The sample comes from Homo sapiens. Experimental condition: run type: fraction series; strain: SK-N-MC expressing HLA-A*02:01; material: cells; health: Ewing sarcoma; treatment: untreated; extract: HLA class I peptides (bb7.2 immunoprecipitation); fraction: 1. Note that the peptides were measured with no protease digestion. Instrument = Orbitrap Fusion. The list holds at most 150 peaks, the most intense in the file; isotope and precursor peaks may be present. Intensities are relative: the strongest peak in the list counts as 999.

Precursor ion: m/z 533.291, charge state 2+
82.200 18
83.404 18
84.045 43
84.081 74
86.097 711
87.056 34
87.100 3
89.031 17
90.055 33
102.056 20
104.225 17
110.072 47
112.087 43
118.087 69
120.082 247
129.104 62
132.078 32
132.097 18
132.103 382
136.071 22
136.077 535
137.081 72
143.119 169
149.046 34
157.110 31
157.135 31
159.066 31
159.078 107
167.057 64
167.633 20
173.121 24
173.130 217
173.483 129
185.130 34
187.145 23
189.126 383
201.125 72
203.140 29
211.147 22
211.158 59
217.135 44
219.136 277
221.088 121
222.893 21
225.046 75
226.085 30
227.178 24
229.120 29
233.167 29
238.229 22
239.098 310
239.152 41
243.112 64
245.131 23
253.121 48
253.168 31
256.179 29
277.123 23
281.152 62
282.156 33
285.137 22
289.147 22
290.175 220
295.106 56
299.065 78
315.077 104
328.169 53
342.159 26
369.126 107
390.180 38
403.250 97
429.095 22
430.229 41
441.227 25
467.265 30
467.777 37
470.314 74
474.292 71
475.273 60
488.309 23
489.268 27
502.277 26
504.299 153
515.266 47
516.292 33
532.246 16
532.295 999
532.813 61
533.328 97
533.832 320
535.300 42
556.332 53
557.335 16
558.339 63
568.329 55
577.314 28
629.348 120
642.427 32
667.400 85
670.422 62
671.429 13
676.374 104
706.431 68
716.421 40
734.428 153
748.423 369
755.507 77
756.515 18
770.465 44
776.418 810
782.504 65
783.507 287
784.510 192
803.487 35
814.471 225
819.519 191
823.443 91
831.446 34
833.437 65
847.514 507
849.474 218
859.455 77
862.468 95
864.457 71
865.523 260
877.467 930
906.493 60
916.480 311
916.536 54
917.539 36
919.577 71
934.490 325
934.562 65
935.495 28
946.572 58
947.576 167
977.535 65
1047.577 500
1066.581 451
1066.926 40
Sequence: RVFEPFTGL (0.99)
Modifications: none
Molecular formula: C51H76N12O13
Calculated monoisotopic mass: 1064.5655 Da
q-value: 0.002
Protein: Cytoplasmic dynein 2 heavy chain 1 (DYNC2H1, Q8NCM8)
Taxon: Homo sapiens
Measured neutral mass: 1064.567 Da
Assignments: immonium E-H2O (84.045), immonium L/I (86.097), immonium L/I iso1 (87.100), immonium E (102.056), immonium R-NH3 (112.087), immonium F (120.082), y1 (132.103), y2 (189.126), b2-NH3 (239.152), b2 (256.179), y3 (290.175), b3 (403.250), b7-H2O++ (430.229), b4-NH3 (515.266), y5-H2O (516.292), b5 (629.348), a6 (748.423), b6 (776.418), a7 (849.474), b7-H2O (859.455), b7 (877.467), a8 (906.493), b8-H2O (916.480), b8 (934.490), b8 iso1 (935.495)
Probably mixed in: SILRYTISL, 2+, precursor 533.32. Ions: b2 (201.125), y2 (219.136), b4 (470.314), b6 (734.428), b7 (847.514), y7 (865.523)